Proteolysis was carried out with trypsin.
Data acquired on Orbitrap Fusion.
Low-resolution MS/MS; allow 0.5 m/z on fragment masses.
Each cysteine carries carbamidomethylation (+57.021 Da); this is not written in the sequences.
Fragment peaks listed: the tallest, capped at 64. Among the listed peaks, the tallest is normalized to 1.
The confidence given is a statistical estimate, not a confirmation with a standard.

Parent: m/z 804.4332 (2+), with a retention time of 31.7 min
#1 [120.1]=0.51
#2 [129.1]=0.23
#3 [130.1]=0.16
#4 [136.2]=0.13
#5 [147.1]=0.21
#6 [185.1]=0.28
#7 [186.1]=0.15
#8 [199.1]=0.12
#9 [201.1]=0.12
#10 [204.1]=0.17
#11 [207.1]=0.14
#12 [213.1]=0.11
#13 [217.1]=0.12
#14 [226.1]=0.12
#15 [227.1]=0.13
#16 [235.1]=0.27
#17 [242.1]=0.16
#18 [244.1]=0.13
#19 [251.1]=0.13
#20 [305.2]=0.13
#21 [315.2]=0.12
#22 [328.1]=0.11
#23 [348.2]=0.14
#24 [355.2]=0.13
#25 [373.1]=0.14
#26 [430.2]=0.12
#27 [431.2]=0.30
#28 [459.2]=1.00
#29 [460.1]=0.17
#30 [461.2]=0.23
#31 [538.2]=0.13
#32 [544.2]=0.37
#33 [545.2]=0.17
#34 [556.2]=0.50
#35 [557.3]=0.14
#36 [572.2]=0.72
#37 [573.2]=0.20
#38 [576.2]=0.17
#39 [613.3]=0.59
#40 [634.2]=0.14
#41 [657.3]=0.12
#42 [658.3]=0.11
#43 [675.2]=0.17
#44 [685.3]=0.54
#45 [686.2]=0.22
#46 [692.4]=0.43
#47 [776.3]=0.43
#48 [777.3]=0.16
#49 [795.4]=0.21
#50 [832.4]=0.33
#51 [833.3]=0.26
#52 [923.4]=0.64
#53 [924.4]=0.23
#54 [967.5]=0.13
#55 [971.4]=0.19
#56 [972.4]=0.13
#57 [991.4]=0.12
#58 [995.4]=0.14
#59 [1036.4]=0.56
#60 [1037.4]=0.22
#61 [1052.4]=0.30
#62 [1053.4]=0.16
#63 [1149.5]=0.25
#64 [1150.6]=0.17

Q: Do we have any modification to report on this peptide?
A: Yep: cyclisation to pyroglutamate on the N-terminus.

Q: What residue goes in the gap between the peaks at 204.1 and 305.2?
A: A residue mass of 101.0, that of threonine (T), matches the observed gap of 101.1.

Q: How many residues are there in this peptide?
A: Residues: 15.

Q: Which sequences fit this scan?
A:
#1 (pyro)-QLPHLLFYGPPGTGK (secure, 99%)

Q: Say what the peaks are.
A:
y5+ or b4+: 459.2
b5+: 572.2
y9+: 923.4
y7+: 613.3
y10+: 1036.4
b6+: 685.3
imm(F): 120.1
y6+: 556.2
y13++: 692.4
y8+: 776.3
a5+: 544.2
b7+: 832.4
b9+: 1052.4
a4+: 431.2
y11+ or b10+: 1149.5
y1-H2O+: 129.1
y9+ M+1: 924.4
y10+ M+1: 1037.4
b6+ M+1: 686.2
y1+: 147.1
precursor-H2O++: 795.4
b5+ M+1: 573.2
y2+: 204.1
b9+ M+1: 1053.4
y8+ M+1: 777.3
y6+ M+1: 557.3
b8+: 995.4
y6-H2O+: 538.2
y3+: 305.2
a6+: 657.3

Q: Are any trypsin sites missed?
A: Missed cleavages: none.

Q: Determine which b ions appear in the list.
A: b5, b6, b7, b8 and b9.

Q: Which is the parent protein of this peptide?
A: Activator 1 subunit 5 (RfC3, Q9VKW3, Drosophila melanogaster), residues 43 to 57.

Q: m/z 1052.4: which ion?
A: Ion b9+ is the peak at m/z 1052.4: the first 9 residues (QLPHLLFYG), charge 1+.